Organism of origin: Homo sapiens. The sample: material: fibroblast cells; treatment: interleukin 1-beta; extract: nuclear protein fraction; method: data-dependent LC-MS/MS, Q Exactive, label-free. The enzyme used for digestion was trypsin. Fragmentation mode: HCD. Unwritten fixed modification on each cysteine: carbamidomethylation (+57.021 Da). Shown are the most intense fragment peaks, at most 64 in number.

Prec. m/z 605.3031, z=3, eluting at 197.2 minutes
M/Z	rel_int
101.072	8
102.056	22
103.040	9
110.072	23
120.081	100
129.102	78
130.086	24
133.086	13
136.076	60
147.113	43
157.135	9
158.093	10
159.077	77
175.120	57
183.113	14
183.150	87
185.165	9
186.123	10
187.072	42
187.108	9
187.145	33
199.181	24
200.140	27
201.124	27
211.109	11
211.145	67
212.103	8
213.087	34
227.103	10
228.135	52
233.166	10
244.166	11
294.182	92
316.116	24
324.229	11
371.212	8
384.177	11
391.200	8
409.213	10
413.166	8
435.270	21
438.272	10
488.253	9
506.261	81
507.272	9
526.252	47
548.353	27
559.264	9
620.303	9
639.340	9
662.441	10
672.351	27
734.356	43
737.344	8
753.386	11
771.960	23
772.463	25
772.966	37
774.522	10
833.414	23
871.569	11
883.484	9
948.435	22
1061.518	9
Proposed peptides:
* N[+0.9840]AEPLINLDVNNPDFK (99%)
Chemical formula: C80H124N20O28 | Error: -1.1 ppm | Cleavages seen: 14 of 15 | Precursor neutral mass: 1812.887 Da
Assigned peaks:
- 120.081: immonium F
- 294.182: y2
- 183.150: internal-PL-CO
- 506.261: y4
- 129.102: y1-H2O
- 159.077: a2
- 211.145: internal-PL
- 228.135: internal-IN
- 526.252: b5
- 147.113: y1
- 734.356: y6
- 187.072: b2
- 213.087: internal-PD
- 200.140: internal-IN-CO
- 316.116: b3
- 130.086: y1-NH3
- 833.414: y7
- 948.435: y8
- 102.056: immonium E
- 753.386: b7
- 324.229: internal-PLI
- 409.213: y3
- 438.272: internal-PLIN
- 227.103: internal-EP
- 620.303: y5
- 488.253: y4-H2O
- 639.340: b6
- 1061.518: y9
- 212.103: internal-NP
- 413.166: b4
- 391.200: y3-H2O